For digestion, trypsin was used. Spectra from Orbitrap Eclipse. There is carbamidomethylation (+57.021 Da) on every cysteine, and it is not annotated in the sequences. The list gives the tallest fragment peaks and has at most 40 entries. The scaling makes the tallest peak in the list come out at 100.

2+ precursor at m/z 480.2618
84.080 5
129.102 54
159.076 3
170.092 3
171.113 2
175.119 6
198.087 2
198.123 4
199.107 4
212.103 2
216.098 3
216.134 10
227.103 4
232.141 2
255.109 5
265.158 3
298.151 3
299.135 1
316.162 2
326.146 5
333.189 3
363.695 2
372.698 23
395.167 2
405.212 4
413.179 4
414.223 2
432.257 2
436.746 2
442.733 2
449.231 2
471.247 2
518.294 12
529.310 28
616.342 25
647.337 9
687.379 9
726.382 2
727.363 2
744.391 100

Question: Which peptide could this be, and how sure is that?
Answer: SKPELTER [near certain]

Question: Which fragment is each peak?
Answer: 175.119 is y1, 405.212 is y3, 518.294 is y4, 647.337 is y5, 744.391 is y6, 372.698 is y6^2+, 436.746 is y7^2+, 216.134 is b2, 726.382 is y6-H2O, 727.363 is y6-NH3, 363.695 is y6-H2O^2+, 198.123 is b2-H2O, 199.107 is b2-NH3, 227.103 is internal PE, 84.080 is imm. K-NH3
Probable co-eluting peptide: GGTGASPVTGR (2+, m/z 480.25): 216.098 is b3, 232.141 is y2, 333.189 is y3, 432.257 is y4, 529.310 is y5, 616.342 is y6, 687.379 is y7